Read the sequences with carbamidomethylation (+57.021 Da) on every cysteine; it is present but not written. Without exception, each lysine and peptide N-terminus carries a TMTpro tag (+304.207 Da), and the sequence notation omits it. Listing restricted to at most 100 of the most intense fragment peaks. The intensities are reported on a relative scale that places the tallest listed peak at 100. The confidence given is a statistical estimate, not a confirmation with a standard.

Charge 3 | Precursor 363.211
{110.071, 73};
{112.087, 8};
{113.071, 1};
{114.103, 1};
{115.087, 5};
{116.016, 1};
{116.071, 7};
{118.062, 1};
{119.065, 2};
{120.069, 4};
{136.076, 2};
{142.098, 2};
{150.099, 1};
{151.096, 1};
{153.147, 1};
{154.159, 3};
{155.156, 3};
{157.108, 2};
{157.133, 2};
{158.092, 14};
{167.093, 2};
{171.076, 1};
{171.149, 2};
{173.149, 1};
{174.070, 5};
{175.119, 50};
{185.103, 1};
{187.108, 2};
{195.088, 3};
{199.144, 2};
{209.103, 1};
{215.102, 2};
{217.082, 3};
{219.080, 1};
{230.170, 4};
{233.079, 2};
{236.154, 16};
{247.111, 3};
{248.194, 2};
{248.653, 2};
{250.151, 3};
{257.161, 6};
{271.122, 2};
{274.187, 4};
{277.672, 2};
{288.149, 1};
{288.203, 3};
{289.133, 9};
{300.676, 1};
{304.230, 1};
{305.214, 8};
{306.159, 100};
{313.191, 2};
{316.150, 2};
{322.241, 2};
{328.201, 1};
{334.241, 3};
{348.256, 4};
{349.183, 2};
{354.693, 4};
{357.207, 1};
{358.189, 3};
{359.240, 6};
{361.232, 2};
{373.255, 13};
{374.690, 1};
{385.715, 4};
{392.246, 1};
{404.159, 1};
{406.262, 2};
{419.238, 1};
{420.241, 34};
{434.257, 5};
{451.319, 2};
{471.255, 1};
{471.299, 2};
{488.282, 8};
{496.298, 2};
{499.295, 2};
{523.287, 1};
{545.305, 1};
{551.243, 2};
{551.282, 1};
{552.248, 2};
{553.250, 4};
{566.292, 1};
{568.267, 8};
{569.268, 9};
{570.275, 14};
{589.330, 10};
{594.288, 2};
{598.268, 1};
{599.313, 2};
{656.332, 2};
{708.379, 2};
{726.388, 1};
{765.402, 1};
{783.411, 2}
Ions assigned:
- 175.119: y1 +R
- 274.187: y2 +V
- 373.255: y3 +V
- 488.282: y4 +D
- 589.330: y5 +T
- 726.388: y6 +H
- 499.295: b2 +GH
- 250.151: b2^2
- 300.676: b3^2 +T
- 358.189: b4^2 +D
- 157.108: y1-H2O
- 158.092: y1-NH3
- 257.161: y2-NH3
- 471.255: y4-NH3
- 708.379: y6-H2O
- 354.693: y6-H2O^2
- 349.183: b4-H2O^2
- 334.241: a1
- 471.299: a2
- 357.207: parent-H2O^3
- 316.150: internal TDV
- 110.071: imm. H
- 112.087: imm. R-NH3
- 305.214: whole tag
Peptide: GHTDVVR
Conf.: firm
Not ruled out: none
Molecular formula: C40[13C]7H79N13[15N]2O14; Matched intensity: 40%; Cleavages seen: 6 of 6; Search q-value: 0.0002; Source protein: Protein fem-1 homolog B (FEM1B, Q9UK73); Location: 165-171; Taxon: Homo sapiens; Measured neutral mass: 1086.611 Da

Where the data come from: Sample: Homo sapiens. Proteins were cut into peptides with trypsin. Instrument = Orbitrap Exploris 480; fragmentation = HCD.